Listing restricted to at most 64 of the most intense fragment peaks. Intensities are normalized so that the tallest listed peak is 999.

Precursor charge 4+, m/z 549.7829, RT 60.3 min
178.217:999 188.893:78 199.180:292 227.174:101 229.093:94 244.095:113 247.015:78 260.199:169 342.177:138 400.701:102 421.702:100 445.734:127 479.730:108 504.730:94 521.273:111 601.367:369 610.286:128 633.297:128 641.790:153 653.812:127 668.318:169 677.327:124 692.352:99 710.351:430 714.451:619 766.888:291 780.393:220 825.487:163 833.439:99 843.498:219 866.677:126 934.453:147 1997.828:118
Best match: EASHK[GG]QIMENAEINNIIK
Confidence: 90%
Next best: none found
Monoisotopic mass: 2195.1005 Da | Matched intensity: 35% | Bonds covered: 5 of 17 | Neutral mass: 2195.102 Da
Identified fragments:
ion	m/z
y6	714.451
y5	601.367
y7	843.498
b11-H2O²⁺	668.318
y2	260.199
y7-H2O	825.487
b10²⁺	641.790
INN internal	342.177
b7-H2O²⁺	445.734
b11²⁺	677.327

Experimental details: The sample is from Homo sapiens. Sample conditions: strain: HEK293T; material: cells; genotype: mysterin ATPase mutant (K2426A/K2775A) overexpression; extract: K-ε-GG ubiquitin remnant peptide enrichment. Cleavage enzyme: trypsin. MS2 spectra: HCD, acquired on Orbitrap Fusion Lumos.